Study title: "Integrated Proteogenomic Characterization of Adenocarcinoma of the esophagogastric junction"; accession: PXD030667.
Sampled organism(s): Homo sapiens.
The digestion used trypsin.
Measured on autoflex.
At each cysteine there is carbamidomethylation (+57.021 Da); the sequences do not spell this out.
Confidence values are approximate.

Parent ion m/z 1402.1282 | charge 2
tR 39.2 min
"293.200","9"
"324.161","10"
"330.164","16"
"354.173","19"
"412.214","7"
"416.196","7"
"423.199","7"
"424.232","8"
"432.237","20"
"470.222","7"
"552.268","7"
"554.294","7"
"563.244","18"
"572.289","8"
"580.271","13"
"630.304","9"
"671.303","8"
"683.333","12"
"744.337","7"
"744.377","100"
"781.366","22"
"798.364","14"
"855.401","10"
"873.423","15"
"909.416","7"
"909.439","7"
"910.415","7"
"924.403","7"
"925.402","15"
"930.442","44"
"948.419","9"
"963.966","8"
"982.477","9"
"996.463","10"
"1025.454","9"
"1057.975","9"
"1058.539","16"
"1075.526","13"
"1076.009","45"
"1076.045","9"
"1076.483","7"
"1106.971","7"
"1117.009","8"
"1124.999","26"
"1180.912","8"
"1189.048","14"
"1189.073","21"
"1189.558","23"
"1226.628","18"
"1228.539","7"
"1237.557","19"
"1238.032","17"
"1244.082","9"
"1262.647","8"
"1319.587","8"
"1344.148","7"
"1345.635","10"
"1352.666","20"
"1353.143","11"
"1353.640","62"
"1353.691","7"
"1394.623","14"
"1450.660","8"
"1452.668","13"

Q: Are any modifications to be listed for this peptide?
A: Yes, report phosphorylation on S14.

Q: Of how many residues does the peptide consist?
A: 25 residues.

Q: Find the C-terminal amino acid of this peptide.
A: Arginine, i.e. R.

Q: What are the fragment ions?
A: 330.164 is b3 | 432.237 is y3 | 554.294 is internal PQQSL | 580.271 is internal PEPQQ | 630.304 is y5-NH3 | 683.333 is internal PQQSLE | 744.377 is y6 | 781.366 is b7 | 855.401 is y7-H2O | 873.423 is y7 | 909.439 is b8 | 930.442 is y8 | 996.463 is b9 | 1058.539 is y9 | 1075.526 is y20-H3PO4++ | 1189.048 is y21++ | 1189.558 is y21++ isotope | 1226.628 is y11 | 1228.539 is y22-H2O++ | 1237.557 is y22++ | 1352.666 is y13-H3PO4 | 1353.143 is p-H3PO4++ | 1353.640 is b12 | 1450.660 is y13

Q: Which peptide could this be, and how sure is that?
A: SLEPEPQQSLEDGS[Phospho]PAKGEPSQAWR 0.99

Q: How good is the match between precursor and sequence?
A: The calculated m/z equals 1402.1322; accordingly, the error equals -2.8 ppm.

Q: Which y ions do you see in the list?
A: y3, y6, y7, y8, y9, y11, y13, y21 and y22.

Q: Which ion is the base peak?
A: Peak m/z 744.377 -> y6: the last 6 residues (PSQAWR), charge 1+.

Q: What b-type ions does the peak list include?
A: b3, b7, b8, b9 and b12.